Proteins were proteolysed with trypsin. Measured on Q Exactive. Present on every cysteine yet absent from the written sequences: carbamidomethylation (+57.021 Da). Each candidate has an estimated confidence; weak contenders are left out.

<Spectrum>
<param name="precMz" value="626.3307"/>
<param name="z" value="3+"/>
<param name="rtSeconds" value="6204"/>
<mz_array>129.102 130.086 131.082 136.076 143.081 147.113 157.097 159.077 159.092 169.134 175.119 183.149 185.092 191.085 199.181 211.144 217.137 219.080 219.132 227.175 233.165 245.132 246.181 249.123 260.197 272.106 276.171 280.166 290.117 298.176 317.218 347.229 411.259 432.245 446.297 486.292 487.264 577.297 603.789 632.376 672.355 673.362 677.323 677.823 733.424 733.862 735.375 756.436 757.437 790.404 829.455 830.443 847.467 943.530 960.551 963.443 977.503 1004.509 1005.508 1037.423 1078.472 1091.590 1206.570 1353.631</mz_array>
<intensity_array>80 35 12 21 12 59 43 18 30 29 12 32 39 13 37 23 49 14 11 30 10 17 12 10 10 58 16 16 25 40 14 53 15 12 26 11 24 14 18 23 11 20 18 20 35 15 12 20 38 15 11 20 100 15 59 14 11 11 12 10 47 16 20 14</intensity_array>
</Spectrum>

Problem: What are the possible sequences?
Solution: SPLLIFKDCELEN(deam)AVK
Posterior probability: 0.99

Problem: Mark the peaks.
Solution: 147.113 y1, 246.181 y2, 317.218 y3, 432.245 y4, 963.443 y8, 1078.472 y9, 1206.570 y10, 603.789 y10²⁺, 1353.631 y11, 677.323 y11²⁺, 733.862 y12²⁺, 790.404 y13²⁺, 185.092 b2, 298.176 b3, 411.259 b4, 129.102 y1-H2O, 130.086 y1-NH3, 280.166 b3-H2O, 157.097 a2, 677.823 y11²⁺ 13C

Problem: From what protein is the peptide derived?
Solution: Aldehyde dehydrogenase 9 family, member A1a, tandem duplicate 2 (LOC127350611, A0A8P4JYZ5), residues 311 to 326.

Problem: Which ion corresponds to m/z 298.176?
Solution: For m/z 298.176, the assignment is b3: the first 3 residues (SPL), charge 1+.

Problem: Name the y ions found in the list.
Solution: y1, y2, y3, y4, y8, y9, y10, y11, y12 and y13.

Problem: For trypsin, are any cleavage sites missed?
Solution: Yes: after K7 (1 in all).